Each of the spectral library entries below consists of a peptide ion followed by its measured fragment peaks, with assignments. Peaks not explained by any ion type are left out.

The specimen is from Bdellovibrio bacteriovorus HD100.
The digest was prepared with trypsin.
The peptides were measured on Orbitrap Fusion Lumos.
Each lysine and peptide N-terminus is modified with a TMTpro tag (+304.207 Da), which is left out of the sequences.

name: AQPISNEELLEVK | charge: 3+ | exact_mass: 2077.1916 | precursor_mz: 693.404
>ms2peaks
202.082 : 6 <int(SN)>,
215.139 : 4 <int(EL-28)>,
226.082 : 2 <int(NE-18)>,
227.175 : 3 <int(LL)>,
243.133 : 8 <int(EL)>,
244.092 : 8 <int(NE)>,
259.092 : 7 <int(EE)>,
305.214 : 6 <intact tag>,
331.124 : 15 <int(SNE)>,
373.135 : 8 <int(NEE)>,
376.251 : 15 <b1>,
451.319 : 75 <y1>,
460.166 : 10 <int(SNEE)>,
476.315 : 4 <a2>,
504.309 : 100 <b2>,
541.262 : 6 <int(PISNE)>,
550.388 : 60 <y2>,
601.361 : 4 <b3>,
661.420 : 10 <y3-18>,
670.303 : 6 <int(PISNEE)>,
679.430 : 46 <y3>,
686.451 : 10 <a4>,
714.446 : 67 <b4>,
783.465 : 6 <b5-18>,
792.514 : 25 <y4>,
801.478 : 22 <b5>,
897.512 : 2 <b6-18>,
905.597 : 5 <y5>,
915.519 : 8 <b6>,
1034.641 : 2 <y6>,
1044.561 : 6 <b7>,
1145.615 : 2 <a8>,
1156.581 : 3 <b8-17>,
1173.605 : 20 <b8>,
1269.655 : 1 <b9-17>,
1286.678 : 5 <b9>
Est. probability: 0.99

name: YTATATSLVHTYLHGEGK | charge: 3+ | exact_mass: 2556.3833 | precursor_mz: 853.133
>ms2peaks
305.214 : 53 <intact tag>,
451.318 : 17 <y1>,
468.276 : 38 <b1>,
508.339 : 48 <y2>,
637.385 : 16 <y3>,
673.359 : 18 <y9^2>,
675.369 : 35 <b10^2>,
694.408 : 68 <y4>,
716.893 : 40 <b11-18^2>,
725.893 : 27 <b11^2>,
798.423 : 18 <b12-18^2>,
831.459 : 100 <y5>,
913.496 : 17 <b6>,
1095.596 : 29 <b8-18>,
1113.605 : 44 <b8>,
1208.651 : 27 <y8>,
1212.665 : 35 <b9>,
1345.707 : 35 <y9>
Est. probability: 0.99

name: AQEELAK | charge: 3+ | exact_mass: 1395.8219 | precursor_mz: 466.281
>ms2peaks
241.082 : 14 <int(EE-18)>,
259.092 : 7 <int(EE)>,
305.214 : 12 <intact tag>,
348.256 : 6 <a1>,
376.251 : 54 <b1>,
451.320 : 80 <y1>,
476.315 : 4 <a2>,
504.309 : 55 <b2>,
522.357 : 100 <y2>,
605.357 : 10 <a3>,
616.326 : 4 <b3-17>,
633.352 : 68 <b3>,
635.441 : 20 <y3>,
734.399 : 15 <a4>,
744.381 : 2 <b4-18>,
762.395 : 79 <b4>,
764.486 : 2 <y4>,
875.479 : 2 <b5>
Est. probability: 0.98

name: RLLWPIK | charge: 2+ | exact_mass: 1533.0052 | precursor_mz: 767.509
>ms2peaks
305.214 : 24 <intact tag>,
451.320 : 71 <y1>,
461.314 : 27 <b1>,
546.399 : 5 <a2>,
557.373 : 11 <b2-17>,
574.393 : 5 <b2>,
659.487 : 8 <a3>,
661.456 : 56 <y3>,
670.456 : 29 <b3-17>,
687.486 : 12 <b3>,
758.502 : 8 <precursor-18^2>,
758.996 : 100 <precursor-17^2>,
845.570 : 22 <a4>,
847.536 : 19 <y4>,
856.534 : 35 <b4-17>,
873.556 : 26 <b4>,
960.629 : 7 <y5>,
1055.701 : 24 <a6>,
1073.708 : 10 <y6>,
1083.701 : 20 <b6>
Est. probability: 0.95

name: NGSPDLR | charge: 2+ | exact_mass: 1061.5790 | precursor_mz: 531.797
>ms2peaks
175.119 : 16 <y1>,
213.087 : 3 <int(PD)>,
270.193 : 1 <y2-18>,
271.176 : 6 <y2-17>,
288.203 : 100 <y2>,
305.215 : 2 <intact tag>,
326.171 : 2 <int(PDL)>,
386.204 : 2 <y3-17>,
419.258 : 5 <b1>,
476.279 : 4 <b2>,
483.256 : 6 <y4-17>,
500.284 : 2 <y4>,
535.316 : 5 <a3>,
545.299 : 2 <b3-18>,
563.311 : 14 <b3>,
587.314 : 1 <y5>,
644.337 : 2 <y6>,
757.383 : 1 <b5-18>,
758.368 : 4 <b5-17>,
775.391 : 43 <b5>
Est. probability: 0.99